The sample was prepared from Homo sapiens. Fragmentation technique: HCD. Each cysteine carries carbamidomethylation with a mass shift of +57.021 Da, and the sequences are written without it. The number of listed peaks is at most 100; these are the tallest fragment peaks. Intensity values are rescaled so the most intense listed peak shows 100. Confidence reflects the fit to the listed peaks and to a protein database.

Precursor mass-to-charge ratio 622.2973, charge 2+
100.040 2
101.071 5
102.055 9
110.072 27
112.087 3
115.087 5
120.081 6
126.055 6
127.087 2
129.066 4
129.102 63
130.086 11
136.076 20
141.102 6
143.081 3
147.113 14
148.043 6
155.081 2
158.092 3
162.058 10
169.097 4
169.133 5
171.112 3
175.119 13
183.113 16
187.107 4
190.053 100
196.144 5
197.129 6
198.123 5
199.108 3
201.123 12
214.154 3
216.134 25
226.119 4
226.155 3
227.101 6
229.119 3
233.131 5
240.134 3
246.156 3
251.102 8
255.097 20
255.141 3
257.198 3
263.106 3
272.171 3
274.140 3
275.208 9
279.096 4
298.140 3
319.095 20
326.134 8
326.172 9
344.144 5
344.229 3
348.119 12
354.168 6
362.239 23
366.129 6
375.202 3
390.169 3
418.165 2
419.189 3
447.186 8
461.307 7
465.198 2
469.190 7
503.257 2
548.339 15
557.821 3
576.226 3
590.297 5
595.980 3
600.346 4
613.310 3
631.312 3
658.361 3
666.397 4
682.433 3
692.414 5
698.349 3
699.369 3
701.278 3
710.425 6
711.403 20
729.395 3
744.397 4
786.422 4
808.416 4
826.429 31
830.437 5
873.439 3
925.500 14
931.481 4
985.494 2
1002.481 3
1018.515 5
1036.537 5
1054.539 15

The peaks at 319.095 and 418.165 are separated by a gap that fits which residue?
The distance between the peaks is 99.070, which fits the residue mass of valine (V), 99.068.

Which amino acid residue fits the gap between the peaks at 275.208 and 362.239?
The residue mass of serine (S) is 87.032, which matches the gap of 87.031.

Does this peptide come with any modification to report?
Yes, it is modified: acetylation on the N-terminus and oxidation on M1.

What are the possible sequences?
(ac)-M(ox)EVDYSVSKK
Certainty: very high

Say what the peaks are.
m/z 102.06: immonium E
m/z 129.10: y1-H2O
m/z 130.09: y1-NH3
m/z 136.08: immonium Y
m/z 147.11: y1
m/z 162.06: a1
m/z 190.05: b1
m/z 255.10: b2-CH4SO
m/z 257.20: y2-H2O
m/z 274.14: internal-SVS
m/z 275.21: y2
m/z 319.10: b2
m/z 326.13: internal-EVD-H2O
m/z 344.14: internal-EVD
m/z 344.23: y3-H2O
m/z 348.12: internal-DYS-H2O
m/z 354.17: b3-CH4SO
m/z 362.24: y3
m/z 366.13: internal-DYS
m/z 390.17: a3
m/z 418.17: b3
m/z 461.31: y4
m/z 465.20: internal-VDYS
m/z 469.19: b4-CH4SO
m/z 548.34: y5
m/z 590.30: precursor-CH4SO^2+
m/z 711.40: y6
m/z 808.42: y7-H2O
m/z 826.43: y7
m/z 925.50: y8
m/z 1036.54: y9-H2O
m/z 1054.54: y9

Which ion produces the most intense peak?
The ion b1 accounts for m/z 190.053: the first residue (M), charge 1+.

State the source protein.
Insulin-like growth factor 2 mRNA-binding protein 2 (IGF2BP2, Q9Y6M1), residues 69 to 78.

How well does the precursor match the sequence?
Error -0.1 ppm vs. calculated m/z 622.2974.

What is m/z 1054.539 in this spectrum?
The annotation at m/z 1054.539 is y9, which stands for the last 9 residues (EVDYSVSKK), charge 1+.